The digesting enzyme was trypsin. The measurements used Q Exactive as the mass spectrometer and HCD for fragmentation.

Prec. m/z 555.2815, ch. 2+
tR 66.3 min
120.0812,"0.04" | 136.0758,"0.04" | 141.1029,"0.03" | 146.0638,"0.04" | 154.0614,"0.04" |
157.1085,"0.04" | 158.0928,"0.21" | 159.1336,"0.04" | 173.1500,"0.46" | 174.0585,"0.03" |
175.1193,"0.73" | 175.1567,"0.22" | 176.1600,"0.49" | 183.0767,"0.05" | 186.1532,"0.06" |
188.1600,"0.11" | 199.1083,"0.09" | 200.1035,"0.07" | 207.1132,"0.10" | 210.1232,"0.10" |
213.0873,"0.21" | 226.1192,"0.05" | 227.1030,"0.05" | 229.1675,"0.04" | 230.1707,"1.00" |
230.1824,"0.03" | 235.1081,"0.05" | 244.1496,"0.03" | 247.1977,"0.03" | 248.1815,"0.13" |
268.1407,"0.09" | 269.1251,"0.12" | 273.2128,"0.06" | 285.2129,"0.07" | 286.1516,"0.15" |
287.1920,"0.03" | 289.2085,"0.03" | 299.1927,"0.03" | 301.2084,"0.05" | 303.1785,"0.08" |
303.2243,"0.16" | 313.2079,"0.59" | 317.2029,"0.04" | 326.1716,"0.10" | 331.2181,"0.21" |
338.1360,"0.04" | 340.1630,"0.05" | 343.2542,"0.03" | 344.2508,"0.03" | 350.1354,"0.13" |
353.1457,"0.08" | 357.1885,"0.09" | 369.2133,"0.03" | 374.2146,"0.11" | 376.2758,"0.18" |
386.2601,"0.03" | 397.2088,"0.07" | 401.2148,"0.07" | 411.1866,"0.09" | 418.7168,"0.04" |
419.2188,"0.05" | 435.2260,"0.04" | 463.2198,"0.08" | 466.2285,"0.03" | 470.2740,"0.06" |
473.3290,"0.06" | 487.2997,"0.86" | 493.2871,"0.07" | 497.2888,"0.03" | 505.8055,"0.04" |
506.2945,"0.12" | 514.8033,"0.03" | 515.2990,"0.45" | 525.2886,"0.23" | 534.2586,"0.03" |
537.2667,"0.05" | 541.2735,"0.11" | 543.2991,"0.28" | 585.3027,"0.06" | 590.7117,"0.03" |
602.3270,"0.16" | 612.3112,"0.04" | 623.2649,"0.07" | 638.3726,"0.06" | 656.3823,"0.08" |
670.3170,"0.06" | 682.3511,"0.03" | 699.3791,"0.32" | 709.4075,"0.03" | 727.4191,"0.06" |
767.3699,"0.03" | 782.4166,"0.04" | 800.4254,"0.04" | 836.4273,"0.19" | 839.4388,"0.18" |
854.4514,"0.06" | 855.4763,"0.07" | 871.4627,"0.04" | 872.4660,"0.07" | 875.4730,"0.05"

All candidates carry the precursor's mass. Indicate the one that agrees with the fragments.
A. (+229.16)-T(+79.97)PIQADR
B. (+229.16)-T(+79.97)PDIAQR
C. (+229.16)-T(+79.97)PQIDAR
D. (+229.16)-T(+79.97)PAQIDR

B
Matched b and y ions by option: 4 for A, 8 for B, 4 for C and 4 for D.

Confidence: secure, 99%
Assignments: y1-H2O (157.1085), y1-NH3 (158.0928), y1 (175.1193), whole tag (230.1707), y2-NH3 (286.1516), y2 (303.1785), internal-PDI (326.1716), y3-NH3 (357.1885), y3 (374.2146), internal-PDIA (397.2088), b1 (411.1866), y4-NH3 (470.2740), y4 (487.2997), precursor-H3PO4++ (506.2945), b3-H3PO4 (525.2886), y5-NH3 (585.3027), y5 (602.3270), b3 (623.2649), b4-H3PO4 (638.3726), y6-NH3 (682.3511), y6 (699.3791), b5-H3PO4 (709.4075)